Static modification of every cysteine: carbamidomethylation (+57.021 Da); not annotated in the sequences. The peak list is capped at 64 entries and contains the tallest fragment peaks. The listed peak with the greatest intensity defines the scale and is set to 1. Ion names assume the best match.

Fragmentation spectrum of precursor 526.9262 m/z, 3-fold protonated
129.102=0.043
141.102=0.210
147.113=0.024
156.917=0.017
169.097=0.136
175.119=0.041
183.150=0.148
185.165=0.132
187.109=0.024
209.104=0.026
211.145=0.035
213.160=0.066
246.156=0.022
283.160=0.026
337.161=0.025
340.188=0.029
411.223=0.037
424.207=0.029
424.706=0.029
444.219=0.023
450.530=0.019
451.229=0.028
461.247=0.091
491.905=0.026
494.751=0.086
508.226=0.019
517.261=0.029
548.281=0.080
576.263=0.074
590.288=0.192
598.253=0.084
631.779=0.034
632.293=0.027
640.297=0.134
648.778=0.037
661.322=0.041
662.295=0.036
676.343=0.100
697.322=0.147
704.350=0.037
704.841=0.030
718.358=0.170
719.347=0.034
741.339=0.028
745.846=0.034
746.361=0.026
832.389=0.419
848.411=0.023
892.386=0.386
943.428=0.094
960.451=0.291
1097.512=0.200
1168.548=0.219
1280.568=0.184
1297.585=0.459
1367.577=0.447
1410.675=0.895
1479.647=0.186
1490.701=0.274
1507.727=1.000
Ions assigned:
mz,ion
175.12,y1
246.16,y2
461.25,y4
590.29,y5
661.32,y6
718.36,y7
832.39,y8
960.45,y9
1097.51,y10
1168.55,y11
1297.59,y12
1410.68,y13
1507.73,y14
169.10,b2
411.22,b4
444.22,y4-17
943.43,y9-17
576.26,y11-17^2
1280.57,y12-17
640.30,y12-18^2
697.32,y13-17^2
1490.70,y14-17
745.85,y14-17^2
141.10,a2
183.15,int. PL-28
209.10,int. AH
211.15,int. PL
337.16,int. AHQ
340.19,int. PLE
451.23,int. LEAH
548.28,int. PLEAH
676.34,int. PLEAHQ
Peptide call: APLEAHQNGAENTAR
Estimated confidence: 99%
Modified residues: none; Formula: C64H103N23O24; Error: +1.4 ppm; Intensity explained: 75%; Cleavages seen: 13 of 14; From protein: Interferon regulatory factor 2-binding protein 1 (LOC113495570, A0A7E5VP89); Taxon: Trichoplusia ni

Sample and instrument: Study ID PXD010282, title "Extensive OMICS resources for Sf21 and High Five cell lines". Species in the dataset: Spodoptera frugiperda and Trichoplusia ni. Sample conditions: strain: High Five; material: cells; extract: tryptic peptides, high pH reversed-phase prefractionated; method: MaxQuant Andromeda peak list, HCD FTMS. The digesting enzyme was trypsin. The peak lists were processed by MaxQuant, which moves fragments of known charge to their 1+ m/z.